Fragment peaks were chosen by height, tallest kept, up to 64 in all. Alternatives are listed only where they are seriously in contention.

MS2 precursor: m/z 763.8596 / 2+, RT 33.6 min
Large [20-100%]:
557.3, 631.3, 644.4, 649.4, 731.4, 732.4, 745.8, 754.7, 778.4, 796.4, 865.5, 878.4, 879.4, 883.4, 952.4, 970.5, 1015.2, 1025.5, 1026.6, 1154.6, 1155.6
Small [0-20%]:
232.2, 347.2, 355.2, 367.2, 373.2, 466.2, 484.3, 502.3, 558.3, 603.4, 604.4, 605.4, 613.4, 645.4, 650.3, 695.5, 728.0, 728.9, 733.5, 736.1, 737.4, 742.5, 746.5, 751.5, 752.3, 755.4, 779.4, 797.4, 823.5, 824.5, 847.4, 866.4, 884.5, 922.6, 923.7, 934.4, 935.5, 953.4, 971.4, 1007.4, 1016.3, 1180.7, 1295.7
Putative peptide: N(+0.98)GTVEFFSSPIDGR (98%)
Modified residues: deamidation on N1; Precursor mass error: -0.2 ppm; Intensity explained: 77%; Bonds covered: 8 of 13; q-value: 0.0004
Assignments: y(7) = 731.4, y(6) = 644.4, y(5) = 557.3, y(9) = 1025.5, y(8) = 878.4, y(10) = 1154.6, precursor-H2O++ = 754.7, y(9) isotope = 1026.6, b(7) = 796.4, b(6) = 649.4, y(7) isotope = 732.4, b(8) = 883.4, y(10) isotope = 1155.6, b(8)-H2O = 865.5, y(8) isotope = 879.4, b(7)-H2O = 778.4, b(9)-H2O = 952.4, b(9) = 970.5, b(6)-H2O = 631.3, y(6) isotope = 645.4, b(5) = 502.3, y(5) isotope = 558.3, b(12) = 1295.7, b(5)-H2O = 484.3, b(4)-H2O = 355.2, y(3) = 347.2, b(8) isotope = 884.5, b(9)-H2O isotope = 953.4, b(11) = 1180.7, b(7) isotope = 797.4, b(9) isotope = 971.4, b(4) = 373.2, y(2) = 232.2, b(6) isotope = 650.3, y(9)-H2O = 1007.4

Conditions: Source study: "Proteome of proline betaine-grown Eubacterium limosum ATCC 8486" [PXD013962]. Sample organism: Eubacterium limosum. Digestion was done with trypsin. Measurements were performed with Orbitrap Fusion as the instrument. MS2 resolution: low (0.5 m/z tolerance).